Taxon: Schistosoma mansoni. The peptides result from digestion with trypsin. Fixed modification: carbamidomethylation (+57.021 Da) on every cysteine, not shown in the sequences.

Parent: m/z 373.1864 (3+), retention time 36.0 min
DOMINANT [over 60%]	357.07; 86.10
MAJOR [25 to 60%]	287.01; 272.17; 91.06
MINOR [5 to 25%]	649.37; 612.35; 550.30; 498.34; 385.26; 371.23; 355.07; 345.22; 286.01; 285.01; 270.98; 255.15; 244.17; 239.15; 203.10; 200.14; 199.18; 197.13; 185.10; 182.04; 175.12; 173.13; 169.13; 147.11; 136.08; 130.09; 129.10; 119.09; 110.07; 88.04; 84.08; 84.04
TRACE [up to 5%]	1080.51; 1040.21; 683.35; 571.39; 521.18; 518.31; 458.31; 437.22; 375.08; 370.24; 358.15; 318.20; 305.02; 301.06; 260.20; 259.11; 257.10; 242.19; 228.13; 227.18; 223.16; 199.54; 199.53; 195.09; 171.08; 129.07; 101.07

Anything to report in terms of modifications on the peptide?
Yes. The peptide carries the following: oxidation on M2.

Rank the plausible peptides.
#1 DM(+15.99)YGHILPR (confidence 98%)

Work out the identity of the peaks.
175.12 y(1) | 272.17 y(2) | 385.26 y(3) | 498.34 y(4) | 318.20 y(5)++ | 255.15 y(2)-NH3 | 88.04 a(1) | 358.15 YGH internal | 86.10 immonium L/I | 110.07 immonium H | 136.08 immonium Y